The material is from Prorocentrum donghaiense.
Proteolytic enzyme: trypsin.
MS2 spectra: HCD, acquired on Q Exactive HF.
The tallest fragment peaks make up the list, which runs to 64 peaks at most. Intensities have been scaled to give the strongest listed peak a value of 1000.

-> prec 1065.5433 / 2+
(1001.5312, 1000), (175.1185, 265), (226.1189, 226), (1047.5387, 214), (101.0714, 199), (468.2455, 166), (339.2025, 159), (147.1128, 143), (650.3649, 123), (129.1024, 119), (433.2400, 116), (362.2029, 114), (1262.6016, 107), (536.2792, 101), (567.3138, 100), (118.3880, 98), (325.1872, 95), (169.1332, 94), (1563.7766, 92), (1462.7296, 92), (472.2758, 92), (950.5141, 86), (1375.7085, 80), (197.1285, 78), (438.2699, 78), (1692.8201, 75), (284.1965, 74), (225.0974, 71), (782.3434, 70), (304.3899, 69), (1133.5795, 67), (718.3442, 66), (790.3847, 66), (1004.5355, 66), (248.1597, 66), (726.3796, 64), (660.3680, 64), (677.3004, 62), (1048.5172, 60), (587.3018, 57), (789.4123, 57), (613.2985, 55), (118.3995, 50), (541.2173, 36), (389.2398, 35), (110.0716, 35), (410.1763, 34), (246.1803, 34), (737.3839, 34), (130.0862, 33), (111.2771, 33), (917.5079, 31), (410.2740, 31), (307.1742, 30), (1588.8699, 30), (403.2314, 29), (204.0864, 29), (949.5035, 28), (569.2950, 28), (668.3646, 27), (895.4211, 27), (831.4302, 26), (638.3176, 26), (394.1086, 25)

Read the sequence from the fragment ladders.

Given a precursor m/z of 1065.5433 and a charge of 2+, the neutral mass equals 2129.072 Da.

y series (read from the C-terminus; start 19.018, water plus a proton):
y1 147.1128: +128.0950 = K
y2 248.1597: +101.0469 = T
y3 362.2029: +114.0432 = N
y4 433.2400: +71.0371 = A
y6 660.3680: +227.1280 = perhaps A + R, or L/I + N, or Q + V (order unknown)
y7 789.4123: +129.0443 = E
y8 917.5079: +128.0956 = K
y9 1004.5355: +87.0276 = S
y10 1133.5795: +129.0440 = E
y12 1375.7085: +242.1290 = perhaps E + L/I, or K + N (order unknown)
y13 1462.7296: +87.0211 = S
y14 1563.7766: +101.0470 = T
y15 1692.8201: +129.0435 = E
Subtract the last y ion from the whole peptide (MH+): 437.26 = a stretch that the mass alone does not identify

b series | from N-terminus | start H+ (1.007):
b2 197.1285: +196.1212 = perhaps P + V (order unknown)
b3 325.1872: +128.0587 = Q
b4 438.2699: +113.0827 = L/I
b5 567.3138: +129.0439 = E
b6 668.3646: +101.0508 = T

From these steps alone: [196.1212]QLETS[242.1290]ESKE[227.1280]ANTK. Read L as L or I.

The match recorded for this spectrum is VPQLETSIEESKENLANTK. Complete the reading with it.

VP accounts for the 196.1212 gap (calc. 196.121).
IE accounts for the 242.1290 gap (calc. 242.127).
NL accounts for the 227.1280 gap (calc. 227.127).
Peptide mass: 2129.085 Da (calculated).

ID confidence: probable, 90%
Matched peaks: 101.07 (Q immonium); 129.10 (y(1)-H2O); 130.09 (y(1)-NH3); 147.11 (y(1)); 169.13 (a(2)); 197.13 (b(2)); 248.16 (y(2)); 307.17 (b(3)-H2O); 325.19 (b(3)); 339.20 (internal-PQL); 362.20 (y(3)); 410.27 (a(4)); 433.24 (y(4)); 438.27 (b(4)); 468.25 (internal-PQLE); 567.31 (b(5)); 569.30 (internal-PQLET); 660.37 (y(6)); 668.36 (b(6)); 737.38 (b(7)-H2O); 789.41 (y(7)); 917.51 (y(8)); 1004.54 (y(9)); 1133.58 (y(10)); 1375.71 (y(12)); 1462.73 (y(13)); 1563.78 (y(14)); 1692.82 (y(15))